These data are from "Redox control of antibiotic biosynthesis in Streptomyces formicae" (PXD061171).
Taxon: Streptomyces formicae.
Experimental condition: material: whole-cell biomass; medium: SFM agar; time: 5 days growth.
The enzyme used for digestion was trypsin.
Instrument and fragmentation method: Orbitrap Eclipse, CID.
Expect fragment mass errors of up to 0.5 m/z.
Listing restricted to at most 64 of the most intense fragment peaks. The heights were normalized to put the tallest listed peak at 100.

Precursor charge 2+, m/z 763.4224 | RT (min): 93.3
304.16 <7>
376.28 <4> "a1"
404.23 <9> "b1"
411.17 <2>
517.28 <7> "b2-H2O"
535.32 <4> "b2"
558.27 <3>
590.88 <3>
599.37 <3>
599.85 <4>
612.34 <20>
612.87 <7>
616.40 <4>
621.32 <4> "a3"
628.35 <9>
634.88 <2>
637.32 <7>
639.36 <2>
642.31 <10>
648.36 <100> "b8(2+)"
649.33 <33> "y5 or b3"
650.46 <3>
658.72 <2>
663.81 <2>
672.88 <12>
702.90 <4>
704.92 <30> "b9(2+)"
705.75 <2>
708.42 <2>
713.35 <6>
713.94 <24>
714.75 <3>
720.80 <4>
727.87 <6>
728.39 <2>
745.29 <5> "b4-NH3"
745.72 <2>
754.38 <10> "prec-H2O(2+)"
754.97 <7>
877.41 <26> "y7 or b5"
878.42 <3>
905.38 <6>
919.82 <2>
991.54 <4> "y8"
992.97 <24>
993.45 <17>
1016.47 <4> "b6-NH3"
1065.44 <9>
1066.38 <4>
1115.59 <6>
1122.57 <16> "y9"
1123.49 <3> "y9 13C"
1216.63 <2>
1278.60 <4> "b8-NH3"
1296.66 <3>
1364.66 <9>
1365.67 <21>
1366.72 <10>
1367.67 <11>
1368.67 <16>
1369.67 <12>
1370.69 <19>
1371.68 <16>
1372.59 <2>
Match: (tmtpro)-VMNLDRFDLV
ID confidence: 0.99
Monoisotopic mass: 1524.8295 Da | Error: +0.5 ppm | Matched intensity: 43% | Bond coverage: 4 of 9 | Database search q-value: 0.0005 | Source protein: Catalase-peroxidase (katG, A0ABY3WQJ1) | Protein's organism: Streptomyces formicae | Order not fixed by the main ion series: N3-D8